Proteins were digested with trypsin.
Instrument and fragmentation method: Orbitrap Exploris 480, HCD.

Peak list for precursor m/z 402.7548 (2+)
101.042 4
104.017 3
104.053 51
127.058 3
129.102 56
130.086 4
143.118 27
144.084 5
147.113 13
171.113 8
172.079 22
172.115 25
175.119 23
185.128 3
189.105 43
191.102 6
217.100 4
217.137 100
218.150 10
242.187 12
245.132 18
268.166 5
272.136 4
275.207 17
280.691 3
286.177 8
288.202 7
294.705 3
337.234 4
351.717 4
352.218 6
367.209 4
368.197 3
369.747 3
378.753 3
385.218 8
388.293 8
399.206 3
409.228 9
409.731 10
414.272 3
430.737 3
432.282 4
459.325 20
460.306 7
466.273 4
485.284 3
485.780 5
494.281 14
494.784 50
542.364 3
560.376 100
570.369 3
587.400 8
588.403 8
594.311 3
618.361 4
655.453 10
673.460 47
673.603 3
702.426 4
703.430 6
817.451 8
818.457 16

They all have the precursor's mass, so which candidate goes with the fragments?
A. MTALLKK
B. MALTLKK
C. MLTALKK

Answer: C

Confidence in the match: very high, 99%
Assigned peaks: 104.053 imm. M, 129.102 y1-H2O, 130.086 y1-NH3, 147.113 y1, 185.128 int. AL, 217.137 a2, 242.187 int. LK, 245.132 b2, 268.166 int. LTA-H2O, 275.207 y2, 280.691 y5^2, 286.177 int. LTA, 337.234 y6^2, 388.293 y3, 399.206 b4-H2O, 414.272 int. TALK, 459.325 y4, 542.364 y5-H2O, 560.376 y5, 655.453 y6-H2O, 673.460 y6